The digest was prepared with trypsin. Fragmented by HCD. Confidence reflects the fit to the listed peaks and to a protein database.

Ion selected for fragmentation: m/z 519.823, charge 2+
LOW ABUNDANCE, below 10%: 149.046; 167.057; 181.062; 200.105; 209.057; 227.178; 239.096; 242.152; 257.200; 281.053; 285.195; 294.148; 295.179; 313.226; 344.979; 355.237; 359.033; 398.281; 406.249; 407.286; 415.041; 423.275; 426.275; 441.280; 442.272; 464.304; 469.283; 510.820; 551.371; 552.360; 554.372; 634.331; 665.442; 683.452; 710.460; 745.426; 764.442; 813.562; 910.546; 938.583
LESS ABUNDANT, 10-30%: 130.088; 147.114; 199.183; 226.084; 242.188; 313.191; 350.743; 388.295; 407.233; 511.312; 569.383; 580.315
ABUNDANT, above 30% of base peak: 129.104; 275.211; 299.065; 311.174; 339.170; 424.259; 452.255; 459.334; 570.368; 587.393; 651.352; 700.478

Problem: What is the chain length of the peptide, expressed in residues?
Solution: 9 residues long.

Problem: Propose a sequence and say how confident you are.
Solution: [-17.0265]-QNLIQALKK [99%]

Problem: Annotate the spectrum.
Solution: 147.11 [y1], 275.21 [y2], 388.30 [y3], 459.33 [y4], 587.39 [y5], 700.48 [y6], 350.74 [y6++], 813.56 [y7], 407.29 [y7++], 464.30 [y8++], 226.08 [b2], 339.17 [b3], 452.26 [b4], 580.32 [b5], 651.35 [b6], 764.44 [b7], 129.10 [y1-H2O], 130.09 [y1-NH3], 257.20 [y2-H2O], 570.37 [y5-NH3], 683.45 [y6-NH3], 209.06 [b2-NH3], 634.33 [b6-NH3], 311.17 [a3], 424.26 [a4], 510.82 [p-H2O++], 511.31 [p-NH3++], 199.18 [int. LI-CO], 200.11 [int. QA], 227.18 [int. LI], 242.15 [int. IQ], 242.19 [int. LK], 313.19 [int. IQA], 313.23 [int. ALK], 355.24 [int. LIQ], 426.28 [int. LIQA], 469.28 [int. NLIQ]

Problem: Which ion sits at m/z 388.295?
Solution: m/z 388.295 is assigned as y3, that is, the last 3 residues (LKK), charge 1+.